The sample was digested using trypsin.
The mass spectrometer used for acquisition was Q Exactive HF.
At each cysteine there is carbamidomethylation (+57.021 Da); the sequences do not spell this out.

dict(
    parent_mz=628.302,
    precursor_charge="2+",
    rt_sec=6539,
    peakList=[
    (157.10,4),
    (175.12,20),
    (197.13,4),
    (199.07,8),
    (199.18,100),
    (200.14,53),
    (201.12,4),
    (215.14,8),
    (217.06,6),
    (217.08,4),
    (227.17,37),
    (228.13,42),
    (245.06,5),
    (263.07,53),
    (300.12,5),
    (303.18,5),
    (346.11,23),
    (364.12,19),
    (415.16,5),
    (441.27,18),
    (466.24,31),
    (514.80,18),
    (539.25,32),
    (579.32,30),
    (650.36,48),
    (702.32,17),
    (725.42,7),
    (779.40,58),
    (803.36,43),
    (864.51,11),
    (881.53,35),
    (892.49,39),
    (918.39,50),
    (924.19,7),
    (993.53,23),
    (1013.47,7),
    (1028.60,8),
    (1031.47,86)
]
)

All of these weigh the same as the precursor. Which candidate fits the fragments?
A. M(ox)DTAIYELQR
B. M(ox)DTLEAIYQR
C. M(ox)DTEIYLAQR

B, sequence M(ox)DTLEAIYQR.

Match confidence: 99%
Ion assignments: y1 at 175.12, b2-64 at 199.07, b2-18 at 245.06, b2 at 263.07, b3-64 at 300.12, y2 at 303.18, b3-18 at 346.11, b3 at 364.12, y3 at 466.24, y4 at 579.32, y5 at 650.36, y6 at 779.40, y7 at 892.49, y8 at 993.53